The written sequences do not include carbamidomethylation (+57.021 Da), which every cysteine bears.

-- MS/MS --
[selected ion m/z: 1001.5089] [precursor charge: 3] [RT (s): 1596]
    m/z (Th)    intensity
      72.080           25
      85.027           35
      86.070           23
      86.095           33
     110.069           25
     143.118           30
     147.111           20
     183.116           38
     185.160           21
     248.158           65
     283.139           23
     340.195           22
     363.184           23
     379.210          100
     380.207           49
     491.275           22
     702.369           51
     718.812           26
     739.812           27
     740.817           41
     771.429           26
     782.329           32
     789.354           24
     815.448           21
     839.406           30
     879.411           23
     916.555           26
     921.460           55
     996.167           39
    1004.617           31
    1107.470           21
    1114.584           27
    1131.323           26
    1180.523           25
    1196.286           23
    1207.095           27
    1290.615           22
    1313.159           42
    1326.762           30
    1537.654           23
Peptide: LQHPQTFYCTSDVVVIADILGPGKDTK
How sure: highly likely
PTMs: only the fixed ones
Formula: C134H212N34O42S
Error: -5.7 ppm
Bonds covered: 11 of 26
Source protein: NTR domain-containing protein (A0A3Q2H1I2)
Protein positions: 47-73
Species: Equus caballus
Measured neutral mass: 3001.505 Da
Matched peaks:
ion	m/z
y1	147.111
y2	248.158
y3	363.184
y4	491.275
y7	702.369
y8	815.448
y11	1114.584
y13	1326.762
b3	379.210
b12++	739.812
b13++	789.354
b15-H2O++	879.411
GPGK internal	340.195
Imm-V	72.080
Imm-L/I	86.095
Imm-H	110.069

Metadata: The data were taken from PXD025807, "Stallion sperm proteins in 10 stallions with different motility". Sampled organism(s): Equus caballus. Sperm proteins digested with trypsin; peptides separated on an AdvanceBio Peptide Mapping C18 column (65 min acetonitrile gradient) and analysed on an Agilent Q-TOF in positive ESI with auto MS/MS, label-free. Sample details: material: spermatozoa; method: reversed-phase UHPLC, positive ESI, Q-TOF, auto MS/MS, label-free. Peptides were produced with trypsin as the protease. Fragmentation mode: CID.